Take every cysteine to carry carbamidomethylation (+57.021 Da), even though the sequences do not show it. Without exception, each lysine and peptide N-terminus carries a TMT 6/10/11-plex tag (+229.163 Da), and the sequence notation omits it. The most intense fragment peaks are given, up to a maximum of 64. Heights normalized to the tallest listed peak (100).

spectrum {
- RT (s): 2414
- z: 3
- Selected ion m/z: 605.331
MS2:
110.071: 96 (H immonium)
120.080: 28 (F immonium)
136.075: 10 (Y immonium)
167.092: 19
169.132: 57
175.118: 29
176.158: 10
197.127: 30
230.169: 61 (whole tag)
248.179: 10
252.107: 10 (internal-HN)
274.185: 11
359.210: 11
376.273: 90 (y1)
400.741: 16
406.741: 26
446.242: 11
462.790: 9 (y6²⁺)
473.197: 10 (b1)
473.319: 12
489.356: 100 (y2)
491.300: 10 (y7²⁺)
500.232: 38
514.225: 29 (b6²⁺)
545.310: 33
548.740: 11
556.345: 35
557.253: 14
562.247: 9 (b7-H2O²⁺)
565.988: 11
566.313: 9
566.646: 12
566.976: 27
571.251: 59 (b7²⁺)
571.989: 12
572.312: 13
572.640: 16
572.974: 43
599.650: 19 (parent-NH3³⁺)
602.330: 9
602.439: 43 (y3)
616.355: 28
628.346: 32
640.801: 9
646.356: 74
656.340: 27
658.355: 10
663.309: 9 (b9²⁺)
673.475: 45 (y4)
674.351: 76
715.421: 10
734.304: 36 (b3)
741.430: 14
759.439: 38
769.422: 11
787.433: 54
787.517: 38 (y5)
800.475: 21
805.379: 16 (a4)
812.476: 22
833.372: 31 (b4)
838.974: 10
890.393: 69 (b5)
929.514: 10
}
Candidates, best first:
1. Y[Phospho]FNVGHNAILK - 99%
PTMs: phosphorylation on Y1; Chemical formula: C76[13C]8H131N18[15N]2O22P; Explained intensity: 46%; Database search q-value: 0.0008; Organism: Clostridium acetobutylicum; Order taken from the database: F2-N3

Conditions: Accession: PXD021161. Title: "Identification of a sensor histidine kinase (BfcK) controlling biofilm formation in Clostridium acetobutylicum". Sample from Clostridium acetobutylicum. Recorded for this sample: medium: P2 fermentation medium. Proteins were digested with trypsin. How were the spectra acquired? On Q Exactive, using HCD.